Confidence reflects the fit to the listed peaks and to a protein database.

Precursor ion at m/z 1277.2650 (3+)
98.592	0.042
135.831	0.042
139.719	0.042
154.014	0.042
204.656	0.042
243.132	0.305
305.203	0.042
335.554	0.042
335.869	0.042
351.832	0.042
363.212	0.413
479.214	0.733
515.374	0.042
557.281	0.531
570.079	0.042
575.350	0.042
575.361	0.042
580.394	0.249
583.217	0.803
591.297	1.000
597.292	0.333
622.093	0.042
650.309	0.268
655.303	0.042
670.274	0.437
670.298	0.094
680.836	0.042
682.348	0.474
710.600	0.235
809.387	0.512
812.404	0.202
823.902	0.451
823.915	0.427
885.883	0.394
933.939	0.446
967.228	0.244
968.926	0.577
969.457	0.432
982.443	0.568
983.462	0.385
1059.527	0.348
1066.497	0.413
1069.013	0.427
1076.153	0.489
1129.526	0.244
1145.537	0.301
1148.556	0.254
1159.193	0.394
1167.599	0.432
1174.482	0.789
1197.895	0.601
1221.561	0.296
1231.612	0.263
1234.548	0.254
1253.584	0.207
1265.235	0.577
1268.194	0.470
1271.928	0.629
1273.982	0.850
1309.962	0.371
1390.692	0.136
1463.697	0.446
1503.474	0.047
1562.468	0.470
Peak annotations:
y(5): 591.30
y(16)(2+): 933.94
y(17)(2+): 969.46
b(2): 243.13
b(5): 650.31
b(9): 1129.53
b(13)(2+): 823.90
b(16)(2+): 982.44
Putative IDs:
1. EIPFYNHLDFIWAMDAPQEVYNDIVSMISEDK	90%
PTMs: none
Formula: C175H253N39O54S2
Backbone bonds with an ion: 7 of 31
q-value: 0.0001
Protein: Gastric triacylglycerol lipase (LIPF, P07098)
Location: 366-397
Organism: Homo sapiens
Precursor neutral mass: 3828.773 Da
Residues the ladder does not order: E1-I2, P3-Y5, N6-D9, F10-A13, M14-D15, P17-M27, I28-K32

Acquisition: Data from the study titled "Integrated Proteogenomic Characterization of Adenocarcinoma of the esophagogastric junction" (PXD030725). The sample is from Homo sapiens. Experimental condition: material: esophagogastric junction tissue. Proteolysis was carried out with trypsin. The measurements were made on autoflex.